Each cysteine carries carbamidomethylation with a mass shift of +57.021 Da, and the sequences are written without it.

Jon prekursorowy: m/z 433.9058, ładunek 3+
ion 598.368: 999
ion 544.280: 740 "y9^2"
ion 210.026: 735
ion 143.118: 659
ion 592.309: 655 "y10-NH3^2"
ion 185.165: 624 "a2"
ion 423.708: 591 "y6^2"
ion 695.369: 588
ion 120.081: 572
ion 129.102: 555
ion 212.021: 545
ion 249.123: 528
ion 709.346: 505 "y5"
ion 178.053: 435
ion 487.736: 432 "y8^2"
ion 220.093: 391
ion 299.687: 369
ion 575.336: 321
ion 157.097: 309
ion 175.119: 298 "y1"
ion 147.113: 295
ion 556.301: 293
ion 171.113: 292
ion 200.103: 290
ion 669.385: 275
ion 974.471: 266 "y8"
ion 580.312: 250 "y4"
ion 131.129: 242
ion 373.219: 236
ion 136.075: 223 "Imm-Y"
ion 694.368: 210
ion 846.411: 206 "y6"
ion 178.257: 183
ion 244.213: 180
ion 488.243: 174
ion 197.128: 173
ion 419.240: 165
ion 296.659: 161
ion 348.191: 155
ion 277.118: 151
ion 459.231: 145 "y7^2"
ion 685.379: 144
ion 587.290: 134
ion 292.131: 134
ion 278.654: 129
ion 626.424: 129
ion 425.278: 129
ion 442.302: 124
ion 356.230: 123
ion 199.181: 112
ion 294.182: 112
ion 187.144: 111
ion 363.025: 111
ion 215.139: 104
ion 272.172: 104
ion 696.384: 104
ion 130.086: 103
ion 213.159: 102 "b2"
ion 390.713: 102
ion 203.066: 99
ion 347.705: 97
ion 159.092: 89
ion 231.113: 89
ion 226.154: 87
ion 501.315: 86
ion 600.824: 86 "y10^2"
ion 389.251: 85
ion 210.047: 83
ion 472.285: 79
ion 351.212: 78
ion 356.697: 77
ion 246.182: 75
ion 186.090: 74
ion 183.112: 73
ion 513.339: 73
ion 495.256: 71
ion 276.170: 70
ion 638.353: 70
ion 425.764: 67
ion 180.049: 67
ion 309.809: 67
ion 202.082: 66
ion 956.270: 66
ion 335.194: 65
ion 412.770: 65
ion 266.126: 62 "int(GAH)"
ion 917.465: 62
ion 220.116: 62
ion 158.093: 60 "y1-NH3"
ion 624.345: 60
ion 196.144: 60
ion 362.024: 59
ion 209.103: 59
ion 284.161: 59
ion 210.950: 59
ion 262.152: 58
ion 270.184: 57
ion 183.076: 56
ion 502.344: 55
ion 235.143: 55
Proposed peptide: VILGAHEEYIR (secure, 99%)
Molecular formula: C59H94N16O17; Intensity explained: 26%; Backbone bonds with an ion: 8 of 10

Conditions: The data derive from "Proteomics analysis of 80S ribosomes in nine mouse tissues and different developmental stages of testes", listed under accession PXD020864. Organism of origin: Mus musculus. The study profiles the protein composition of 80S monosomes purified from nine adult mouse tissues to look for tissue-specific ribosome heterogeneity. It also profiles testes at 1, 2, 3 and 4 weeks after birth to follow ribosome composition during testis development. The sample: material: kidney; time: adult; extract: 80S ribosome (monosome) proteins. The peptides come from proteins digested with trypsin. The mass spectrometer used was Orbitrap Fusion Lumos, with HCD as the fragmentation method.